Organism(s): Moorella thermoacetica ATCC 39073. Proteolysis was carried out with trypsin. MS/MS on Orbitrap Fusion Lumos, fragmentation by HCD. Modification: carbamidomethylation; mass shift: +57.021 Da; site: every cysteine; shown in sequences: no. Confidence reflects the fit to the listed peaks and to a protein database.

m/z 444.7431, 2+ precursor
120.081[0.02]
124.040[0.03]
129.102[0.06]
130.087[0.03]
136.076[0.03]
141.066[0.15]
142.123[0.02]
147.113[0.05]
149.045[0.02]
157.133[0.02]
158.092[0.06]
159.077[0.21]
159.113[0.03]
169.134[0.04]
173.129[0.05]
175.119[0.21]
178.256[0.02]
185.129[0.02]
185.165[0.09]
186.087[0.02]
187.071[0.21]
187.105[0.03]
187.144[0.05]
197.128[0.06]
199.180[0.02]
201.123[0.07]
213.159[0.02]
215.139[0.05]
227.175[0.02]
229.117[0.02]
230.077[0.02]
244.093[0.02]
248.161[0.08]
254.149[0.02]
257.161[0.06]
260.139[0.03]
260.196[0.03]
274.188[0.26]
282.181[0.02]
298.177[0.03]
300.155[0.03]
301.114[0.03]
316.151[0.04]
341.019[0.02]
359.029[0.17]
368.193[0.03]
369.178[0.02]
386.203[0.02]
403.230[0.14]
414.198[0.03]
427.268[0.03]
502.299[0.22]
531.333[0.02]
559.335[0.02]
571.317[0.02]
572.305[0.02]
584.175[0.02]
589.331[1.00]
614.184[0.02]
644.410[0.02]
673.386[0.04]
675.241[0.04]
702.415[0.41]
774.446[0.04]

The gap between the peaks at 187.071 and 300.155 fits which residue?
The difference is 113.084, which corresponds to leucine or isoleucine (L/I), residue mass 113.084.

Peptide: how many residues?
8 amino acid residues.

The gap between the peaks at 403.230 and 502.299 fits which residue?
The interval measures 99.069 and matches valine (V), residue mass 99.068.

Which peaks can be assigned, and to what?
y1 +R (175.119), y2 +V (274.188), y3 +E (403.230), y4 +V (502.299), y5 +S (589.331), y6 +I (702.415), b2 +GE (187.071), b3 +I (300.155), y1-NH3 (158.092), y2-NH3 (257.161), y3-NH3 (386.203), y5-H2O (571.317), y5-NH3 (572.305), b4-H2O (369.178), a2 (159.077), internal IS-CO (173.129), internal IS (201.123), internal VE (229.117), internal SVE (316.151)

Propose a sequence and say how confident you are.
GEISVEVR [confident, 99%]

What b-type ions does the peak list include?
b2 and b3.